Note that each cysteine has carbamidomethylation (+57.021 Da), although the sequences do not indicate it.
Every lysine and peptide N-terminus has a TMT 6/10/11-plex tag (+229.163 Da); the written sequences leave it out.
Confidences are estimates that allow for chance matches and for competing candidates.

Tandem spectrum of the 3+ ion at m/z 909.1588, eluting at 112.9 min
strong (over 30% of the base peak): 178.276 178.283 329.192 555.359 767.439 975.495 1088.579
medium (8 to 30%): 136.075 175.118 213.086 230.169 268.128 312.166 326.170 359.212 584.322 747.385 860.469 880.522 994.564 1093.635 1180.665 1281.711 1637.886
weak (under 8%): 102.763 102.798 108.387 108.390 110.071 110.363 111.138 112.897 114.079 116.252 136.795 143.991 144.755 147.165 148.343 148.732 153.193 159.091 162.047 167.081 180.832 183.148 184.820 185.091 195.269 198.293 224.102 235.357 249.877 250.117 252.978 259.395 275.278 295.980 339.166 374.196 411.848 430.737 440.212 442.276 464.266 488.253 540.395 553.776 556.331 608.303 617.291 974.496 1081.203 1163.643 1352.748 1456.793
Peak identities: 175.118 [y1 +R], 329.192 [y3 +PG], 442.276 [y4 +L], 555.359 [y5 +L], 767.439 [y7 +PD], 880.522 [y8 +I], 994.564 [y9 +N], 1093.635 [y10 +V], 1180.665 [y11 +S], 1281.711 [y12 +T], 1352.748 [y13 +A], 1637.886 [y16 +PST], 359.212 [b1 +E], 584.322 [b3 +PQ], 747.385 [b4 +Y], 860.469 [b5 +L], 975.495 [b6 +D], 1088.579 [b7 +L], 312.166 [y3-NH3], 1163.643 [y11-NH3], 556.331 [a3], 167.081 [internal PS-H2O], 185.091 [internal PS], 213.086 [internal PD], 326.170 [internal DLP], 440.212 [internal NIPD], 617.291 [internal PQYLD], 136.075 [Y immonium], 230.169 [cleaved tag]
Peptide call: EPQYLDLPSTATSVNIPDLLPGR
Probability: 99%
Competing matches: none close
Precursor error: +0.3 ppm
Matched intensity: 71%
Backbone bonds with an ion: 17 of 22
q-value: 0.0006
Protein match: Fibronectin (FN1, Q28275)
Peptide ends: one end was not made by the enzyme
Stretches of unproven order: P2-Q3, P8-T10, P17-D18, P21-G22

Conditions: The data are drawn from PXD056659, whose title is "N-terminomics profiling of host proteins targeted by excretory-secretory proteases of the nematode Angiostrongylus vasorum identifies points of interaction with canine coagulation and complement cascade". Organisms in this study: Canis lupus familiaris and Angiostrongylus vasorum. Conditions of this sample: material: serum; health: healthy; tmt channels: Angiostrongylus vasorum ESP-treated and PBS control, 5 dogs each; extract: post-polymer N-terminal peptides (TAILS). Proteins were proteolysed with trypsin. Note that the data were acquired on Orbitrap Fusion Lumos with HCD fragmentation.